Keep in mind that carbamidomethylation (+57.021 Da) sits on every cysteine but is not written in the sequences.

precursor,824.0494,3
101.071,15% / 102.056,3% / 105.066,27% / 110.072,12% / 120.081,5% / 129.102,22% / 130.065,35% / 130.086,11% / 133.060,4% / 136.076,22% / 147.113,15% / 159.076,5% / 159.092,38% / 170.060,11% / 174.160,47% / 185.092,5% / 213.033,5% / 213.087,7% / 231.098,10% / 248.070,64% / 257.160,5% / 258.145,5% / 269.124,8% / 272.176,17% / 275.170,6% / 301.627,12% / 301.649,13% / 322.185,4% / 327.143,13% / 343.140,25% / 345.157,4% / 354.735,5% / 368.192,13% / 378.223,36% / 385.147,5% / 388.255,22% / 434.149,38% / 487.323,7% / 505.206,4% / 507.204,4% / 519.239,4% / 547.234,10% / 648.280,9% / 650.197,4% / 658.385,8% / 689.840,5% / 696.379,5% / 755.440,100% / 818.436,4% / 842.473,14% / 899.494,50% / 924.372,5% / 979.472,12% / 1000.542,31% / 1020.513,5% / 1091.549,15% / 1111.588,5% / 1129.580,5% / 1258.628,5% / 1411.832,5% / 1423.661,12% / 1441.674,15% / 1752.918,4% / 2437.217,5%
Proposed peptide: SCWITGWGYTEETGSPGNVLQK [confident]
Formula: C109H160N28O36S | Theoretical neutral mass: 2469.1271 Da | Bonds covered: 15 of 21 | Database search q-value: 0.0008 | Specificity: one end was not made by the enzyme | Stretches of unproven order: S1-C2, G6-T10, G17-N18
Fragment ions: Q immonium = 101.071 | E immonium = 102.056 | y1-H2O = 129.102 | y1-NH3 = 130.086 | Y immonium = 136.076 | y1 = 147.113 | internal TG = 159.076 | W immonium = 159.092 | internal SP = 185.092 | internal TE-H2O = 213.087 | internal TE = 231.098 | b2 = 248.070 | y2-H2O = 257.160 | y2-NH3 = 258.145 | internal PGN = 269.124 | y2 = 275.170 | internal TGW-H2O = 327.143 | internal TGW = 345.157 | internal PGNV = 368.192 | y7++ = 378.223 | y3 = 388.255 | b3 = 434.149 | y4 = 487.323 | a4 = 519.239 | b4 = 547.234 | b5 = 648.280 | y6 = 658.385 | y7 = 755.440 | y8 = 842.473 | y9 = 899.494 | y10 = 1000.542 | y11 = 1129.580 | y12 = 1258.628

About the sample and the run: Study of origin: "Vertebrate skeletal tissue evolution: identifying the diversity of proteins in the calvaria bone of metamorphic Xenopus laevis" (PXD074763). The sample was prepared from Xenopus laevis. Sample details: material: calvaria bone (frontoparietal); time: stage NF60 (metamorphic tadpole). For digestion, trypsin was used. MS instrument: Q Exactive HF-X. Note that fragments of known charge are reported as if singly charged.